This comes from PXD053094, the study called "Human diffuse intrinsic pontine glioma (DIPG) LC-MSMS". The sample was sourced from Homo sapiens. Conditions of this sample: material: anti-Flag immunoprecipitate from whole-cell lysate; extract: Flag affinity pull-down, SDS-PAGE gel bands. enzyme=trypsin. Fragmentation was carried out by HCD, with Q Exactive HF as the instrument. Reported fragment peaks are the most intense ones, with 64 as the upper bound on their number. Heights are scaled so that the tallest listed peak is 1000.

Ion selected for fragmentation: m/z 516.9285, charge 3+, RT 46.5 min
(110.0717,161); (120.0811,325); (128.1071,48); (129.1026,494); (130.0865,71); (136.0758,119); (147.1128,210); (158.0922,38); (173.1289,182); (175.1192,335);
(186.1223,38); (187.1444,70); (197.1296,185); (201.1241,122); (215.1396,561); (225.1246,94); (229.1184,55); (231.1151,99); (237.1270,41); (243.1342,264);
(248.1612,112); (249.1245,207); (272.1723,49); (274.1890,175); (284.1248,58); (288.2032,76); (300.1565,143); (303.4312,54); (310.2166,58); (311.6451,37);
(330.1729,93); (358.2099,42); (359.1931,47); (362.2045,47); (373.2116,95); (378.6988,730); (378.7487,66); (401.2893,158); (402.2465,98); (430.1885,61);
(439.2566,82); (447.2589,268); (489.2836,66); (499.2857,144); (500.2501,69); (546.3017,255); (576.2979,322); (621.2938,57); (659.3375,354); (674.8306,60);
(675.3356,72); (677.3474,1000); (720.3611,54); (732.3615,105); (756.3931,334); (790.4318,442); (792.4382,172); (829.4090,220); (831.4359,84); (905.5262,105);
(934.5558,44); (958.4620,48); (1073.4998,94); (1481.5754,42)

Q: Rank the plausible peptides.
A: VTFKDEPGEGSGVAR (99%)

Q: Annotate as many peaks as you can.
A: 175.12 = y1; 120.08 = imm(F); 546.30 = y6; 829.41 = y9; 173.13 = a2; 201.12 = b2; 732.36 = y8; 402.25 = y4; 1073.50 = y11; 675.34 = y7; 489.28 = y5; 674.83 = y13++; 720.36 = b6; 958.46 = y10; 158.09 = y1-NH3

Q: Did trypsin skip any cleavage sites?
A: Cleavage was missed after K4, for a total of 1.

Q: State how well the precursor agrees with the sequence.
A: The error is +3.7 ppm, given a calculated m/z of 516.9266.

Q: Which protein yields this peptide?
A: E3 ubiquitin-protein ligase UBR5 (UBR5, O95071), residues 2279 to 2293.

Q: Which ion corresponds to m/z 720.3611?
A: That's b6 at m/z 720.3611, in other words the first 6 residues (VTFKDE), charge 1+.